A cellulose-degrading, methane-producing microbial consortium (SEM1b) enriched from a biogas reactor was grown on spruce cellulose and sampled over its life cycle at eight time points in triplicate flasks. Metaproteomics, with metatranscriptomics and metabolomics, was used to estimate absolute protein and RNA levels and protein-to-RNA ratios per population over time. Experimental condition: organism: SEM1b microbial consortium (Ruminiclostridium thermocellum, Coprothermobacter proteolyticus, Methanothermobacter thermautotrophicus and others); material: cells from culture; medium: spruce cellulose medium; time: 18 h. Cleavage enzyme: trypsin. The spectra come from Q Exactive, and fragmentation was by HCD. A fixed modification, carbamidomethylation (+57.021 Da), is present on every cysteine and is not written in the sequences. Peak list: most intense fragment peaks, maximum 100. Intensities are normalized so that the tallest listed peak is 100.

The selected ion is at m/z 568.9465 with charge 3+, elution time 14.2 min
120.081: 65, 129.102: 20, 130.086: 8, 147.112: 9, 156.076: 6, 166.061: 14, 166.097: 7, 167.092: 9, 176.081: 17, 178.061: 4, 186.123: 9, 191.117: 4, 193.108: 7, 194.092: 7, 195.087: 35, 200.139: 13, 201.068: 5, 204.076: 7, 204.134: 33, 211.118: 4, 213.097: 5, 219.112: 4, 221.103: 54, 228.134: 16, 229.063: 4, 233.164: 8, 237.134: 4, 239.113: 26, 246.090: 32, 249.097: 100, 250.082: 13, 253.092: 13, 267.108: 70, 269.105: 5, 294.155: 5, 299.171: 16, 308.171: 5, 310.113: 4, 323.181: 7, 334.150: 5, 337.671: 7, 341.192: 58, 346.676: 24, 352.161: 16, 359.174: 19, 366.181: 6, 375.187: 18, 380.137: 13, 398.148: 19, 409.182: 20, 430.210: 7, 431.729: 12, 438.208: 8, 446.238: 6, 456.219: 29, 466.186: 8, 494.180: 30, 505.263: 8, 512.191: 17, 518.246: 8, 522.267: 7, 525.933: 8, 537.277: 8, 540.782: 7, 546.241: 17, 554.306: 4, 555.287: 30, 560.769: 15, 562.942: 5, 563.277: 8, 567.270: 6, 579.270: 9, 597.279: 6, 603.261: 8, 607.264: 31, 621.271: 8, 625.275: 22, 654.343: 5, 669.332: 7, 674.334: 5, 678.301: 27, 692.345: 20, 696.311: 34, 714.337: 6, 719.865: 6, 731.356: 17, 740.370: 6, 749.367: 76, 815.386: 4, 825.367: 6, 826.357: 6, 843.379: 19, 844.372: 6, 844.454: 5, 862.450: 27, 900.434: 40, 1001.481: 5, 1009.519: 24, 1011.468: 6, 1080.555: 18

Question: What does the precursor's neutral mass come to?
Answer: 1703.818 Da, from (m/z − 1.00728) × 3.

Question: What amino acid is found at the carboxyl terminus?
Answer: K, that is, lysine.

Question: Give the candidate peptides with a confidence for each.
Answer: EHMNLAFIGHVDHGK, probability 99%

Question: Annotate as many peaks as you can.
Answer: {"147.112": "y1", "204.134": "y2", "341.192": "y3", "456.219": "y4", "555.287": "y5", "692.345": "y6", "346.676": "y6²⁺", "749.367": "y7", "375.187": "y7²⁺", "862.450": "y8", "431.729": "y8²⁺", "1009.519": "y9", "505.263": "y9²⁺", "1080.555": "y10", "540.782": "y10²⁺", "654.343": "y12²⁺", "719.865": "y13²⁺", "525.933": "y14³⁺", "267.108": "b2", "398.148": "b3", "512.191": "b4", "625.275": "b5", "696.311": "b6", "843.379": "b7", "129.102": "y1-H2O", "130.086": "y1-NH3", "186.123": "y2-H2O", "323.181": "y3-H2O", "438.208": "y4-H2O", "537.277": "y5-H2O", "674.334": "y6-H2O", "337.671": "y6-H2O²⁺", "731.356": "y7-H2O", "366.181": "y7-H2O²⁺", "249.097": "b2-H2O", "380.137": "b3-H2O", "494.180": "b4-H2O", "607.264": "b5-H2O", "678.301": "b6-H2O", "825.367": "b7-H2O", "826.357": "b7-NH3", "239.113": "a2", "597.279": "a5", "815.386": "a7", "562.942": "p-H2O³⁺", "167.092": "internal GH-CO", "191.117": "internal AF-CO", "195.087": "internal GH", "200.139": "internal NL-CO", "219.112": "internal AF", "228.134": "internal NL", "237.134": "internal HV", "246.090": "internal MN", "253.092": "internal DH", "269.105": "internal HM", "294.155": "internal GHV", "299.171": "internal NLA", "308.171": "internal IGH", "310.113": "internal DHG", "352.161": "internal HVD", "359.174": "internal MNL", "409.182": "internal GHVD", "430.210": "internal MNLA", "446.238": "internal NLAF", "120.081": "imm. F", "563.277": "p-H2O³⁺ M+1"}